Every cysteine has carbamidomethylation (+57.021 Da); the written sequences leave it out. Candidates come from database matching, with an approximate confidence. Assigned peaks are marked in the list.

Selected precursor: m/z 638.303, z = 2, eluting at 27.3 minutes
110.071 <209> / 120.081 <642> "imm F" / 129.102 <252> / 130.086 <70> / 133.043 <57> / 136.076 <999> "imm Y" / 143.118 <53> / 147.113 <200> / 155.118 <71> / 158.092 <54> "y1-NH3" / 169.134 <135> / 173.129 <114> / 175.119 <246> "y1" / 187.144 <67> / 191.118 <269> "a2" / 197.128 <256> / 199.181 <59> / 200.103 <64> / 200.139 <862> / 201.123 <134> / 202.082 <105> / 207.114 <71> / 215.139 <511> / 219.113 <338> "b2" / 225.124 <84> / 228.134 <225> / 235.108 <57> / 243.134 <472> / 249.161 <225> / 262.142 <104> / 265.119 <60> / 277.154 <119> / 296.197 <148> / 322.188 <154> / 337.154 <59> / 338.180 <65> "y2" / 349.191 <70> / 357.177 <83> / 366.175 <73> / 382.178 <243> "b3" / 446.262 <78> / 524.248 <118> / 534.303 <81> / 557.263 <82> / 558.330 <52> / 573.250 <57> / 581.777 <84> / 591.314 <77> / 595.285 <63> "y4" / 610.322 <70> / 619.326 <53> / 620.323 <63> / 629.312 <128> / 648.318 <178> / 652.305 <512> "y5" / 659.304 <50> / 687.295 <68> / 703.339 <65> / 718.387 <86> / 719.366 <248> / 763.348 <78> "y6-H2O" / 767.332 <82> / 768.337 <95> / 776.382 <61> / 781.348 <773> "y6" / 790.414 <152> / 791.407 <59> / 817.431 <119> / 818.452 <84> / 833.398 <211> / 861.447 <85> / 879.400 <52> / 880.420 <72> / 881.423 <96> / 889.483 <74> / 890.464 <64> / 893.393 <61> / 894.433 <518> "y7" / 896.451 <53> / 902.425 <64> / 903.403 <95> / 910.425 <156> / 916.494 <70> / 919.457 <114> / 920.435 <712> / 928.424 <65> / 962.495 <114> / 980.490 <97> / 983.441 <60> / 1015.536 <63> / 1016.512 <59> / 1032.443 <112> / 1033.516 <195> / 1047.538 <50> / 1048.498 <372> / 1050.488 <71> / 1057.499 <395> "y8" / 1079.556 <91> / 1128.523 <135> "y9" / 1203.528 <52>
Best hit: FAYLEGQEYR
Chance of being right: 99%
Runners-up: nothing close
Intensity explained: 33%; Observed mass: 1274.591 Da

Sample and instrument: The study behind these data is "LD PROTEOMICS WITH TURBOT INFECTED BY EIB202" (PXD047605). The sample was sourced from Scophthalmus maximus. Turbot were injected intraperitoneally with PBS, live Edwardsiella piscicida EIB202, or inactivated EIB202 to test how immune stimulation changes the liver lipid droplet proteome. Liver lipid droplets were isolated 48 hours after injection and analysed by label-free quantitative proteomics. Digested with trypsin. MS2 spectra: HCD, acquired on Q Exactive HF.